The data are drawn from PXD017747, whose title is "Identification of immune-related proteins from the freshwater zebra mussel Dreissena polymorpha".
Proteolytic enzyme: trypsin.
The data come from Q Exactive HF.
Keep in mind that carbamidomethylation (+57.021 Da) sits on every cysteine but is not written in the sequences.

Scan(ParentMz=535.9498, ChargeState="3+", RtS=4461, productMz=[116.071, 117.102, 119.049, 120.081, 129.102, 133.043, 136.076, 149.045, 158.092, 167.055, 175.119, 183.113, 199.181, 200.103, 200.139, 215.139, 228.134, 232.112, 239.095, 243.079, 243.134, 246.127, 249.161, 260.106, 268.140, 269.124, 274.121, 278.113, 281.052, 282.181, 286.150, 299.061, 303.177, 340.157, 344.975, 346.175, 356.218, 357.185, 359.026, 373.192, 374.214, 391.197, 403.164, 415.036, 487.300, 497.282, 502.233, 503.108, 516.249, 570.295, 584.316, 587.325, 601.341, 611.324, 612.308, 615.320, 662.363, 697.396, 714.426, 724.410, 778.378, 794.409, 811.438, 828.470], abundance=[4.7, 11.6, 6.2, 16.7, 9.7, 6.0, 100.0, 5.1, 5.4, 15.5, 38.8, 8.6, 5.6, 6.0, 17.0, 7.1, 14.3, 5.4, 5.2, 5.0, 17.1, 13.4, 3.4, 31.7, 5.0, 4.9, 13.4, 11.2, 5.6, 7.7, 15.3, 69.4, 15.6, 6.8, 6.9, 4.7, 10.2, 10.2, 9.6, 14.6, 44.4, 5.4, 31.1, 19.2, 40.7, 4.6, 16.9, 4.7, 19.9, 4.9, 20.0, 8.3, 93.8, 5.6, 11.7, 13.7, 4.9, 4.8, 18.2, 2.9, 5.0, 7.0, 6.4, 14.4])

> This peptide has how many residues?
Length: 13 residues.

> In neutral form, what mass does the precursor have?
It is 1604.828 Da, since (m/z − 1.00728) × 3 gives that value.

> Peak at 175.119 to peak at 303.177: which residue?
Gap: 128.058 | Match: glutamine (Q) | Residue mass: 128.059

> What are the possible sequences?
VCLELYNINLAQR, 99%

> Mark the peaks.
133.043 is imm(C(cam)), 136.076 is imm(Y), 158.092 is y1-NH3, 175.119 is y1, 200.103 is int(AQ), 200.139 is int(NI-CO), 215.139 is int(LE-CO), 228.134 is int(NI), 232.112 is a2, 243.134 is int(LE), 246.127 is int(CL-CO), 260.106 is b2, 274.121 is int(CL), 278.113 is int(YN), 286.150 is y2-NH3, 303.177 is y2, 356.218 is int(LEL), 357.185 is y3-NH3, 373.192 is b3, 374.214 is y3, 391.197 is int(LYN), 403.164 is int(CLE), 487.300 is y4, 502.233 is b4, 516.249 is int(CLEL), 584.316 is y5-NH3, 587.325 is a5, 601.341 is y5, 615.320 is b5, 697.396 is y6-NH3, 714.426 is y6, 778.378 is b6, 811.438 is y7-NH3, 828.470 is y7